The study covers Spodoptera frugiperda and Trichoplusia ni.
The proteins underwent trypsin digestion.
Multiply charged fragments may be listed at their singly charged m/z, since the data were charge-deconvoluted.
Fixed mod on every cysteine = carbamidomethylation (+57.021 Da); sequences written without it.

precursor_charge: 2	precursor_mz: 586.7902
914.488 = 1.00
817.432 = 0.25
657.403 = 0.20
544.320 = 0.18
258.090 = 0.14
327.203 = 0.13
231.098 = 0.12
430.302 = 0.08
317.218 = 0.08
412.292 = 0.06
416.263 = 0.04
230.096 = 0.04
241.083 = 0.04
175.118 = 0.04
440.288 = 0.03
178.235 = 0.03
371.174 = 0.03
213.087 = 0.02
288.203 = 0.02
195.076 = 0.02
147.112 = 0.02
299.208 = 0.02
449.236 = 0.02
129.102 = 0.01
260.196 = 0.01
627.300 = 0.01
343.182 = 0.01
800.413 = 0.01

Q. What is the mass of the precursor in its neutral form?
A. 1171.566 Da, which is the difference m/z − 1.00728 multiplied by 2.

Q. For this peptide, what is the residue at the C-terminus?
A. Arginine [R].

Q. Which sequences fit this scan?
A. EEPCIQQIR [confident, 99%]

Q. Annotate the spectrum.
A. 175.118 = y(1); 288.203 = y(2); 416.263 = y(3); 544.320 = y(4); 657.403 = y(5); 817.432 = y(6); 914.488 = y(7); 800.413 = y(6)-NH3; 449.236 = y(7)-NH3 2+; 241.083 = b(2)-H2O; 231.098 = a(2); 230.096 = int(PC-CO); 258.090 = int(PC); 371.174 = int(PCI)

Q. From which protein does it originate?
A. Protein BCCIP homolog (LOC113494719, A0A7E5VKX2, Trichoplusia ni), residues 125 to 133; number of other genes with the same peptide: 1.

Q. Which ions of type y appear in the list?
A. y1, y2, y3, y4, y5, y6 and y7.